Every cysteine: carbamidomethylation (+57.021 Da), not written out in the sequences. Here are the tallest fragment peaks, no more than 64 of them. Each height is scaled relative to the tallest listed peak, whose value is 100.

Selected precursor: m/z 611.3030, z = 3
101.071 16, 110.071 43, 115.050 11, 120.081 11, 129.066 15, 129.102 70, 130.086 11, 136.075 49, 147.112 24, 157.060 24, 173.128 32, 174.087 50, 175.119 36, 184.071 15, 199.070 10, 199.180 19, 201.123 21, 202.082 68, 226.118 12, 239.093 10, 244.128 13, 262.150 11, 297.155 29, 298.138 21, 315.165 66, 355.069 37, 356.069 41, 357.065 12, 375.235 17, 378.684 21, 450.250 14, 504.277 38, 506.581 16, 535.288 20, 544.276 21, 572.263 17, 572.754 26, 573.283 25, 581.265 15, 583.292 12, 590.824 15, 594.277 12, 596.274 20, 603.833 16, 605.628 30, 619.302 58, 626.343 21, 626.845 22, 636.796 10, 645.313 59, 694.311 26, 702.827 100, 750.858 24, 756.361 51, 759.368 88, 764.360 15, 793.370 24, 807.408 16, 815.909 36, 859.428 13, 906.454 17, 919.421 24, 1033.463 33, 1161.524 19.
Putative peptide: NSLIDKQNYHDELSR, 99%
PTMs: none
Elemental formula: C77H122N24O28
Calculated monoisotopic mass: 1830.8860 Da
Error: +0.6 ppm
Backbone bonds with an ion: 14 of 14
Protein match: Coiled-coil domain-containing protein 146 (CCDC146, Q8IYE0)
Precursor neutral mass: 1830.887 Da
Peak assignments:
101.071 → Imm-Q
110.071 → Imm-H
136.075 → Imm-Y
173.128 → int(SL-CO)
174.087 → a2+
175.119 → y1+
184.071 → b2-H2O+
201.123 → int(SL)
202.082 → b2+
244.128 → y4-NH3++
262.150 → y2+
297.155 → b3-H2O+
298.138 → b3-NH3+
315.165 → b3+
375.235 → y3+
378.684 → y6++
504.277 → y4+
506.581 → y12+++
544.276 → y13+++
572.263 → y9-H2O++
572.754 → y9-NH3++
573.283 → y14+++
581.265 → y9++
605.628 → p-NH3+++
619.302 → y5+
636.796 → y10-NH3++
645.313 → y10++
694.311 → y11-NH3++
702.827 → y11++
750.858 → y12-NH3++
756.361 → y6+
759.368 → y12++
815.909 → y13++
859.428 → y14++
919.421 → y7+
1033.463 → y8+
1161.524 → y9+

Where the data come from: Source species: Homo sapiens. Conditions of this sample: material: ejaculated spermatozoa. Digestion protease: trypsin. MS/MS fragmentation: HCD.